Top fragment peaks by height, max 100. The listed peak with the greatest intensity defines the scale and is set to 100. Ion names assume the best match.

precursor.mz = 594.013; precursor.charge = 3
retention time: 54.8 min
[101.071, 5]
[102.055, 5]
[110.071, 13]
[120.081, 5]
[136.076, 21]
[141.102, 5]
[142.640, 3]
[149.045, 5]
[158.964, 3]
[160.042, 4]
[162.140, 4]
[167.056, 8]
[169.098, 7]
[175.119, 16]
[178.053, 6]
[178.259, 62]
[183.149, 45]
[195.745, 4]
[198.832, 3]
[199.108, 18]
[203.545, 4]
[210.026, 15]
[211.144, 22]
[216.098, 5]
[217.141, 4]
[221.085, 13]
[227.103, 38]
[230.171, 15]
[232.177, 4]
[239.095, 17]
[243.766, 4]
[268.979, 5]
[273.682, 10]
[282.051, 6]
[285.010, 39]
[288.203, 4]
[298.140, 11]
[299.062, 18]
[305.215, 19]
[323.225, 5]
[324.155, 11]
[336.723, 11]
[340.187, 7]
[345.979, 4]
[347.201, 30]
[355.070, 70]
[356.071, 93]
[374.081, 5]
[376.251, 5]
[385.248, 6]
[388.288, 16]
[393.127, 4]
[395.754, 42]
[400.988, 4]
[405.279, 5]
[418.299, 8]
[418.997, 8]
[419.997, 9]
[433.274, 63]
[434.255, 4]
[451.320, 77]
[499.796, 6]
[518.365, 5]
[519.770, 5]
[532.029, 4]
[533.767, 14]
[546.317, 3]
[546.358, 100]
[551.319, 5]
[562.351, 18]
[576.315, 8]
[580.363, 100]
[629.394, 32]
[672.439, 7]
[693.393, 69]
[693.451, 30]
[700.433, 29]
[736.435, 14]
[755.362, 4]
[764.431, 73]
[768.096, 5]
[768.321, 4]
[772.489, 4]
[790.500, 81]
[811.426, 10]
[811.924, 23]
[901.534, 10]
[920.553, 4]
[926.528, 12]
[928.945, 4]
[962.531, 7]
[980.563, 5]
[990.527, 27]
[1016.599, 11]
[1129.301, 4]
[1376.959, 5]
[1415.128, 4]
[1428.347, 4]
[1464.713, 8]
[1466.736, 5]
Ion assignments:
mz,ion
451.320,y1+ +K(+304.21)
580.363,y2+ +E
693.451,y3+ +L
790.500,y4+ +P
395.754,y4++
1016.599,y6+ +PE
433.274,b1+ +(+304.21)-Q
546.358,b2+ +L
693.393,b3+ +M(+15.99)
764.431,b4+ +A
990.527,b6+ +PE
562.351,y2-H2O+
772.489,y4-H2O+
901.534,y5-H2O+
499.796,y6-H2O++
629.394,b3-CH4SO+
700.433,b4-CH4SO+
926.528,b6-CH4SO+
405.279,a1+
518.365,a2+
736.435,a4+
962.531,a6+
141.102,internal AP-CO
169.098,internal AP
183.149,internal PL-CO
199.108,internal PE-CO
211.144,internal PL
227.103,internal PE
298.140,internal APE
324.155,internal PEP
340.187,internal EPL
101.071,Imm-Q
102.055,Imm-E
305.215,whole tag
Candidate sequences:
1) (+304.21)-QLM(+15.99)APEPLEK(+304.21) - 0.99
Modifications: a TMTpro tag on the N-terminus, oxidation on M3 and a TMTpro tag on K10 | Chemical formula: C67[13C]14H136N14[15N]4O23S | Calculated mass: 1779.0098 Da | Matched intensity: 58% | Bond coverage: 8 of 9 | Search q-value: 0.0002 | Precursor neutral mass: 1779.017 Da | Residues whose order the peaks leave open: P5-E6

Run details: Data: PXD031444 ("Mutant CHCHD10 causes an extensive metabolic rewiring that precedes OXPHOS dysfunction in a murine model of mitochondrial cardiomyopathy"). Source species: Mus musculus. Recorded for this sample: material: heart. The enzyme used for digestion was trypsin. Instrument and fragmentation method: Orbitrap Fusion Lumos, HCD.